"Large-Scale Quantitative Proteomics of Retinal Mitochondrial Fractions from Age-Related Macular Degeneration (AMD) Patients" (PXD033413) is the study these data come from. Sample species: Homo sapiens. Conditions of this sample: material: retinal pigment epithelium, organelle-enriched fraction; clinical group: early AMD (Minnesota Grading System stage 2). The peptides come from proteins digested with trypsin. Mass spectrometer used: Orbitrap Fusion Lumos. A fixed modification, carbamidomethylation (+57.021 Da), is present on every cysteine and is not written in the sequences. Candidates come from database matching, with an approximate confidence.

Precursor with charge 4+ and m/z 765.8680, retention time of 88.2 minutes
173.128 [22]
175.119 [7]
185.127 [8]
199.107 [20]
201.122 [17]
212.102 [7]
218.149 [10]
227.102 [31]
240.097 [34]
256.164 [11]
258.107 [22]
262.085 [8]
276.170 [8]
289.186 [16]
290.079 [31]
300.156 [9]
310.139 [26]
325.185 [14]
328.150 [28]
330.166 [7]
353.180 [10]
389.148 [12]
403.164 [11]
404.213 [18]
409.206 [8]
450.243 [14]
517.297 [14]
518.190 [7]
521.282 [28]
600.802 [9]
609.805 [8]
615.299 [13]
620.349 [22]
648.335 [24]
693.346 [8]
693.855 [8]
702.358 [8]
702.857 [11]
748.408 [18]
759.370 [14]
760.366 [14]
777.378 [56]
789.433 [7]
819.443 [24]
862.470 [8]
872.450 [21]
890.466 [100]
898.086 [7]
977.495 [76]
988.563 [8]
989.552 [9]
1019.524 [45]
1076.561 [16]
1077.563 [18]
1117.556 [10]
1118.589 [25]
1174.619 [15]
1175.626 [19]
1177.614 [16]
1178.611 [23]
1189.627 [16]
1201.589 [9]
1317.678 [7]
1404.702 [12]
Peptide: EQICEVEEGDKPDVDKAVEAAQVAFQR (confidence 0.90)
Molecular formula: C129H206N36O48S
Bonds covered: 11 of 26
Taxon: Homo sapiens
Marked peaks: 175.119 [y_1] | 240.097 [b_2-H2O] | 258.107 [b_2] | 300.156 [int(AVE)] | 353.180 [b_3-H2O] | 389.148 [int(CEV)] | 403.164 [int(ICE)] | 450.243 [y_3] | 518.190 [int(CEVE)] | 521.282 [y_4] | 620.349 [y_5] | 748.408 [y_6] | 819.443 [y_7] | 872.450 [y_16^2+] | 1019.524 [y_9] | 1118.589 [y_10] | 1189.627 [y_11]